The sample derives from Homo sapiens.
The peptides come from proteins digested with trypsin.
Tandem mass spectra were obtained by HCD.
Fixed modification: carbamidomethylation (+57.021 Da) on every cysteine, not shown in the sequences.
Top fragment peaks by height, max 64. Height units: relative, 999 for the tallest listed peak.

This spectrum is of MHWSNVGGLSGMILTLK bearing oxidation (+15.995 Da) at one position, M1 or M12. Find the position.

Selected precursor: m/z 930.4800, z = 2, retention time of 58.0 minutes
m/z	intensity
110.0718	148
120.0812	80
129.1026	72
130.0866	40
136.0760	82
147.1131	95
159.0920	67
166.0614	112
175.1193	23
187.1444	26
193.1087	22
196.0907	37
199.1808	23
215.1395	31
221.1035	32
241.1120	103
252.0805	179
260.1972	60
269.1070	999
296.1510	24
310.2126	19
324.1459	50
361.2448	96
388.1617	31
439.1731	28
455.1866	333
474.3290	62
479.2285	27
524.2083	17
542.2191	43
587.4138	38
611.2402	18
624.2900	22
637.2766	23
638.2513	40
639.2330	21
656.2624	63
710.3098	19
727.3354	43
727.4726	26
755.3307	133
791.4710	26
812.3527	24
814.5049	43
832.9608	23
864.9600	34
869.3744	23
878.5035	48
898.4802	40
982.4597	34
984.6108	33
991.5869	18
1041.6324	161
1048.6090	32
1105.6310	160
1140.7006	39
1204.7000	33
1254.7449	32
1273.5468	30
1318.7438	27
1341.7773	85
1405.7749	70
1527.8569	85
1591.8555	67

M12, not M1, is consistent with b2+ at 269.1070, b3+ at 455.1866 and y11+ at 1105.6310. The site of modification is M12; the peptide is MHWSNVGGLSGM(ox)ILTLK.

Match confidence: high, 99%
Explained peaks: {"110.07": "Imm-H", "129.10": "y1-H2O+", "130.09": "y1-NH3+", "147.11": "y1+", "159.09": "Imm-W", "187.14": "LT-CO internal", "215.14": "LT internal", "241.11": "a2+", "260.20": "y2+", "269.11": "b2+", "296.15": "HW-CO internal", "324.15": "HW internal", "361.24": "y3+", "388.16": "WSN internal", "455.19": "b3+", "474.33": "y4+", "524.21": "b4-H2O+", "542.22": "b4+", "587.41": "y5+", "637.28": "b12++", "638.25": "b5-H2O+", "639.23": "b5-NH3+", "656.26": "b5+", "727.34": "a6+", "727.47": "y7-CH4SO+", "755.33": "b6+", "791.47": "y7+", "812.35": "b7+", "814.50": "y8-CH4SO+", "832.96": "y16-CH4SO++", "864.96": "y16++", "869.37": "b8+", "878.50": "y8+", "898.48": "p-CH4SO++", "982.46": "b9+", "984.61": "y10-CH4SO+", "991.59": "y9+", "1041.63": "y11-CH4SO+", "1048.61": "y10+", "1105.63": "y11+", "1140.70": "y12-CH4SO+", "1204.70": "y12+", "1254.74": "y13-CH4SO+", "1273.55": "b12+", "1318.74": "y13+", "1341.78": "y14-CH4SO+", "1405.77": "y14+", "1527.86": "y15-CH4SO+", "1591.86": "y15+"}